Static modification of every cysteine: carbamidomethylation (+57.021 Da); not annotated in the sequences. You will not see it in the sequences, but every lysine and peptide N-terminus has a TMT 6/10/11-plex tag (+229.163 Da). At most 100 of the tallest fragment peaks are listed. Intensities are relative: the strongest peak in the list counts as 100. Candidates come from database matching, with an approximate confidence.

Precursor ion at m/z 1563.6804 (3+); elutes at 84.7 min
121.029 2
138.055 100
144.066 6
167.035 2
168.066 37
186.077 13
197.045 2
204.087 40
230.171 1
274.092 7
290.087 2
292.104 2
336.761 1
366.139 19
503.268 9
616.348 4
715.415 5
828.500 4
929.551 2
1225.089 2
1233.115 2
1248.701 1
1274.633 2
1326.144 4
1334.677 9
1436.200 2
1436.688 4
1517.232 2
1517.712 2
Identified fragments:
b3	503.268
b4	616.348
b5	715.415
b6	828.500
b7	929.551
b10	1248.701
ox HexNAc fragment	138.055
ox HexNAc fragment	144.066
ox HexNAc-2H2O	168.066
ox HexNAc-H2O	186.077
ox HexNAc	204.087
ox HexHexNAc	366.139
Y0++	1233.115
Y1++	1334.677
Y2++	1436.200
Y3++	1517.232
cleaved tag	230.171
Best candidate: SADLVLTYVGPQHVGNYSCR with an N-glycan of about 2223 Da, composition not settled, taking the precursor as the M+1 isotope peak
Chance of being right: 90%
Precursor neutral mass: 4688.019 Da

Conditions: Organism(s): Felis catus. Conditions of this sample: material: serum. The peptides result from digestion with trypsin. Instrument = Q Exactive.